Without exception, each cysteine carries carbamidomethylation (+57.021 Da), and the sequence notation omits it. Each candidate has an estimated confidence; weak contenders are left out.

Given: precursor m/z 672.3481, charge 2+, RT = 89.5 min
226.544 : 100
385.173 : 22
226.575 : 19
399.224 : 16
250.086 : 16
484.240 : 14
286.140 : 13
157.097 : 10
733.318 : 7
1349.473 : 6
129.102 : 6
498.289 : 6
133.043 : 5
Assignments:
y2 +CA 250.086
y7 733.318
b2 +GV 157.097
b3 +E 286.140
b4 +L 399.224
b5 +V 498.289
a2 129.102
int(PTDA) 385.173
int(PTDAV) 484.240
imm C(cam) 133.043
Call: GVELVIPTDAVCA
How sure: almost certain, 99%
Other candidates: n/a
PTMs: only the fixed ones
Calculated mass: 1342.6803 Da
Precursor mass error: +1.0 ppm
Explained intensity: 48%
Bonds covered: 6 of 12
Measured neutral mass: 1342.682 Da
Order not shown by the fragments: G1-V2, P7-V11, C12-A13

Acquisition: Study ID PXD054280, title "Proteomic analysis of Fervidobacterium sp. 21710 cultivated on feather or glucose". Conditions of this sample: organism: Fervidobacterium sp; strain: DSM 21710; genome: CP126500. Proteolysis: trypsin. Note that the instrument was Orbitrap Exploris 480.